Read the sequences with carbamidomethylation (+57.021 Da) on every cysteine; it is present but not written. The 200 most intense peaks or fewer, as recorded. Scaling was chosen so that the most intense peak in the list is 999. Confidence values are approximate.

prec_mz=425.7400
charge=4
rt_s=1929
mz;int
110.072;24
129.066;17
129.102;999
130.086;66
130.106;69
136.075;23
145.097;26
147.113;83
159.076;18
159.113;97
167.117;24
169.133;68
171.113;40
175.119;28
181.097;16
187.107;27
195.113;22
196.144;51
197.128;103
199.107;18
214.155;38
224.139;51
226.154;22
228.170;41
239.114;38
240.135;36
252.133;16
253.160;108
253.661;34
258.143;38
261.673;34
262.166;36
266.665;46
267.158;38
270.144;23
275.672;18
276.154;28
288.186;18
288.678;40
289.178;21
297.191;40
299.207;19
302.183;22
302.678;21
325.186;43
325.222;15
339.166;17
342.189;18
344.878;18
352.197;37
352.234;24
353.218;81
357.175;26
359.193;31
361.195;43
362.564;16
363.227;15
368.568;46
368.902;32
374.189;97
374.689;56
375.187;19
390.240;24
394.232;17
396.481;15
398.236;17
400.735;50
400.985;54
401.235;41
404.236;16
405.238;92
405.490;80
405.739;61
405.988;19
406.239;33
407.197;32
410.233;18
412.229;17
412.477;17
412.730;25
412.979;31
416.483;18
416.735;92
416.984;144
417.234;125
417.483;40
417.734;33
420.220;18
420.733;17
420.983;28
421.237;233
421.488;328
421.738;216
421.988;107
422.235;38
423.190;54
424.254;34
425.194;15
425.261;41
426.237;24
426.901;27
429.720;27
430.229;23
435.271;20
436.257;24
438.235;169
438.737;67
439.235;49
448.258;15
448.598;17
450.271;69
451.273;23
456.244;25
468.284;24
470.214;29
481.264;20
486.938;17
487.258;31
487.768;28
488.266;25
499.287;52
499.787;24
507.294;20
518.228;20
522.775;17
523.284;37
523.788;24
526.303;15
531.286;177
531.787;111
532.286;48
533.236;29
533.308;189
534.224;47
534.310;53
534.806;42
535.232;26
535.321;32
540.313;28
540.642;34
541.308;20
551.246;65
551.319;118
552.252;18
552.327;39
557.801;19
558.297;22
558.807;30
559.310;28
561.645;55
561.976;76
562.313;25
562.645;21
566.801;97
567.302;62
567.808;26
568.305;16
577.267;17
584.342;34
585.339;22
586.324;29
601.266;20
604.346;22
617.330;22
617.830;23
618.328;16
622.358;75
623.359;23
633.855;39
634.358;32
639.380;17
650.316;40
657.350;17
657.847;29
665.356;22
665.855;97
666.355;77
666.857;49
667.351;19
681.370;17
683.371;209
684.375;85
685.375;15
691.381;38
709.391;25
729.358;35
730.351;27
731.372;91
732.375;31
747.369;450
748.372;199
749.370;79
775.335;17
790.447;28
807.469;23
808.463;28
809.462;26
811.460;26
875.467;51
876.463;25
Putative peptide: QLKPTASVKPVQM(ox)EK, near certain
Molecular formula: C74H130N20O23S
Mass error: -1.7 ppm
Intensity explained: 60%
Cleavages seen: 13 of 14
Protein: G2/mitotic-specific cyclin-B2 (CCNB2, O95067)
Location: 71-85
Taxon: Homo sapiens
Observed mass: 1698.931 Da
Order taken from the database: Q1-L2
Identified fragments:
mz,ion
129.102,y1-H2O
130.086,y1-NH3
130.106,y1-H2O 13C
147.113,y1
214.155,a2
224.139,b2-H2O
252.133,int. PTA-H2O
258.143,y2-H2O
270.144,int. PTA
275.672,b5-H2O²⁺
276.154,y2
325.186,int. PVQ
325.222,int. VKP
342.189,y6-CH4SO²⁺
352.234,b3-H2O
353.218,b3-NH3
357.175,int. PTAS
359.193,y3-CH4SO
374.189,y6²⁺
374.689,y6²⁺ 13C
375.187,y6²⁺ 13C2
398.236,int. KPTA
404.236,b8-H2O²⁺
406.239,y7-CH4SO²⁺
421.237,p-H2O⁴⁺
421.488,p-NH3⁴⁺
421.738,p-NH3⁴⁺ 13C
421.988,p-NH3⁴⁺ 13C2
422.235,p-NH3⁴⁺ 13C3
423.190,y3
429.720,y7-NH3²⁺
438.235,y7²⁺
438.737,y7²⁺ 13C
439.235,y7²⁺ 13C2
450.271,b4-NH3
451.273,b4-NH3 13C
456.244,int. PTASV
468.284,b9-H2O²⁺
486.938,y13³⁺
487.768,y8²⁺
488.266,y8²⁺ 13C
499.287,y9-CH4SO²⁺
499.787,y9-CH4SO²⁺ 13C
522.775,y9-NH3²⁺
531.286,y9²⁺
531.787,y9²⁺ 13C
532.286,y9²⁺ 13C2
533.236,y4-H2O
534.224,y4-NH3
534.806,y10-CH4SO²⁺
535.232,y4-NH3 13C
551.246,y4
551.319,b5-NH3
552.252,y4 13C
552.327,b5-NH3 13C
557.801,y10-H2O²⁺
566.801,y10²⁺
567.302,y10²⁺ 13C
567.808,y10²⁺ 13C2
568.305,y10²⁺ 13C3
584.342,int. PTASVK
601.266,int. PVQM(ox)E
617.330,y11²⁺
617.830,y11²⁺ 13C
618.328,y11²⁺ 13C2
622.358,b6-NH3
623.359,b6-NH3 13C
633.855,y12-CH4SO²⁺
634.358,y12-CH4SO²⁺ 13C
639.380,b6
650.316,y5
665.855,y12²⁺
666.355,y12²⁺ 13C
666.857,y12²⁺ 13C2
683.371,y6-CH4SO
684.375,y6-CH4SO 13C
685.375,y6-CH4SO 13C2
709.391,b7-NH3
729.358,y6-H2O
747.369,y6
748.372,y6 13C
749.370,y6 13C2
807.469,b8-H2O
811.460,y7-CH4SO
875.467,y7
876.463,y7 13C

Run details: The sample was prepared from Homo sapiens. Protease used: trypsin. For these spectra the fragmentation method was HCD.